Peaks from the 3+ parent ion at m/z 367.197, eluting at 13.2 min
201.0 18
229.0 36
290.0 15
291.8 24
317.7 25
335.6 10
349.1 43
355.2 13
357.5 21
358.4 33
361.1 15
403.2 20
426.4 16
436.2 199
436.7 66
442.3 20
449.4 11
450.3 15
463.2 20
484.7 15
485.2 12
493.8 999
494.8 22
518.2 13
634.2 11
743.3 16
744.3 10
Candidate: IDKPGADLDR (99%)
PTMs: none
Formula: C46H78N14O17
Measured neutral mass: 1098.569 Da
Order not shown by the fragments: P4-A6, L8-D9
Fragment ions: 229.0 -> b(2); 291.8 -> b(6)²⁺; 349.1 -> b(7)²⁺; 436.7 -> y(8)²⁺; 463.2 -> b(9)²⁺; 493.8 -> y(9)²⁺; 743.3 -> y(7)

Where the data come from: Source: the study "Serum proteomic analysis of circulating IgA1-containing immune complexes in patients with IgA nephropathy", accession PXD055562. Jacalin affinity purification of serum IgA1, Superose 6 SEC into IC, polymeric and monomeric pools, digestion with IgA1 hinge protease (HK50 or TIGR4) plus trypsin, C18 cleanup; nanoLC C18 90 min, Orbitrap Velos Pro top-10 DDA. Experimental condition: organism: Homo sapiens; material: blood serum; extract: polymeric IgA1 fraction. The proteins underwent trypsin digestion. Measurements were performed with LTQ Orbitrap Velos as the instrument. Low-resolution MS/MS; allow 0.5 m/z on fragment masses.